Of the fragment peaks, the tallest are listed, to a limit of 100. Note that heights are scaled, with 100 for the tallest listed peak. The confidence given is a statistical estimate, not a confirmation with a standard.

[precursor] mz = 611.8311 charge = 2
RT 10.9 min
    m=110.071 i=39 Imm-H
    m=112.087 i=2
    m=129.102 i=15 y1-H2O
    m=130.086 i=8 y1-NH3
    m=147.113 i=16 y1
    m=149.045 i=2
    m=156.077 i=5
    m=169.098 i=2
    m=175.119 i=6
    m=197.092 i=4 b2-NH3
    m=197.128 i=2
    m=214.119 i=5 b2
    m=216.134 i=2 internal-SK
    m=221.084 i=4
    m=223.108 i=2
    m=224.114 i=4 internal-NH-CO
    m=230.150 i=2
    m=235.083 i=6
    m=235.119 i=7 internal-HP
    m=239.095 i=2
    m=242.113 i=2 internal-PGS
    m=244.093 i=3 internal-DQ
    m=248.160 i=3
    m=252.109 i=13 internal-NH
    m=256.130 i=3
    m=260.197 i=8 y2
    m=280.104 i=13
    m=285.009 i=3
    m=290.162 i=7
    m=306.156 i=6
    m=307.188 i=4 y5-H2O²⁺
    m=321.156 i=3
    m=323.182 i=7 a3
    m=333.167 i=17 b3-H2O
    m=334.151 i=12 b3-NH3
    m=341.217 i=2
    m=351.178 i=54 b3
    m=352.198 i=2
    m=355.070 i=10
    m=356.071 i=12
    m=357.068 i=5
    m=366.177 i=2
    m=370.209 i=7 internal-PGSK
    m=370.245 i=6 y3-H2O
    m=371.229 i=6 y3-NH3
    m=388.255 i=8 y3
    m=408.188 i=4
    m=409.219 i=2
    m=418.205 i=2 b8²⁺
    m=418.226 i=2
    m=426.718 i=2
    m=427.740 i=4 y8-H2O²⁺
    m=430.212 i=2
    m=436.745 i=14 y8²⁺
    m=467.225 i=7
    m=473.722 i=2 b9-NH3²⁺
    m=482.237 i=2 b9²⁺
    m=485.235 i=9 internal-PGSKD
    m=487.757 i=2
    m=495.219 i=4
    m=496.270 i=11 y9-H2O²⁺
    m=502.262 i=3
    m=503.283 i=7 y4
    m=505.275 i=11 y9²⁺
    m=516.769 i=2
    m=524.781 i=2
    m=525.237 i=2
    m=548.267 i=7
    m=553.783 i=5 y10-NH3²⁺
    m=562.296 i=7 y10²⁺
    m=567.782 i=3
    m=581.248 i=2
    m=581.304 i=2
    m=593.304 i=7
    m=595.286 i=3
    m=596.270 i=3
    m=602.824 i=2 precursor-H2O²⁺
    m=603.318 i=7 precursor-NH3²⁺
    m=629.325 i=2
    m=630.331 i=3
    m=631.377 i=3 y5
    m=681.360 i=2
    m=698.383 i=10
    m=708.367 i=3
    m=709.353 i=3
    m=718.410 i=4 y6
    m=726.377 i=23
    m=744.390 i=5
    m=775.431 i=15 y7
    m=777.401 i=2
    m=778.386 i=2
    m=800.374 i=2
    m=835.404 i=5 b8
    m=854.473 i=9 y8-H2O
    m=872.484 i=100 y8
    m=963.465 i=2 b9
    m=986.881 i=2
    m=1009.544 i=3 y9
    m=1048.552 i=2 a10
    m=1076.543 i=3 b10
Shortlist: {"VNHPGSKDQLK": "99%"}
Elemental formula: C52H87N17O17
Error: +0.9 ppm
Share of listed intensity explained: 68%
Bond coverage: 10 of 10
Taxon: Homo sapiens

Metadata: Sample species: Homo sapiens. Sample details: clinical group: histologically normal; time: adult; material: pancreas; extract: basic reversed-phase peptide fractionation; method: basic reversed-phase fractionation, LTQ Orbitrap Elite; fraction: 13. Protein cleavage by trypsin. Acquired with HCD fragmentation.